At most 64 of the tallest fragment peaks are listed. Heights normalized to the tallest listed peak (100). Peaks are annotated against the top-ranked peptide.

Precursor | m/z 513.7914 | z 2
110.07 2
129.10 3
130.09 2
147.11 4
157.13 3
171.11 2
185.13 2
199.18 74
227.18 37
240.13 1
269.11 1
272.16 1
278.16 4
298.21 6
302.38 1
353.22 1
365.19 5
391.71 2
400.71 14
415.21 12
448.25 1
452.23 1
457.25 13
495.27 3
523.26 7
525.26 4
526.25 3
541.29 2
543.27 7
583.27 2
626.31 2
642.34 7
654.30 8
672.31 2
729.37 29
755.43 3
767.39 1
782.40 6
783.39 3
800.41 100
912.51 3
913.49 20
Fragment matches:
ion	m/z
y7	800.41
a2	199.18
b2	227.18
y6	729.37
y8	913.49
y7++	400.71
y8++	457.25
y3	415.21
y4	543.27
y5	642.34
y7-H2O	782.40
b3	298.21
y6++	365.19
y2	278.16
y1	147.11
y4-H2O	525.26
y1-H2O	129.10
internal LA-CO	157.13
y4-NH3	526.25
internal LA	185.13
Imm-H	110.07
y7-H2O++	391.71
y1-NH3	130.09
internal HM	269.11
y8-H2O++	448.25
internal SVQH	452.23
internal LAS	272.16
Proposed peptides:
#1 ILASVQHMK - secure
Molecular formula: C45H79N13O12S
Calculated monoisotopic mass: 1025.5692 Da
Mass error: -0.9 ppm
Intensity explained: 90%
Bond coverage: 8 of 8
Protein's organism: Homo sapiens
Measured neutral mass: 1025.568 Da

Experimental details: Organism(s): Homo sapiens. Conditions of this sample: material: cultured breast cancer cells; fraction: 01. Peptides were generated by digestion with trypsin. Which fragmentation method? HCD.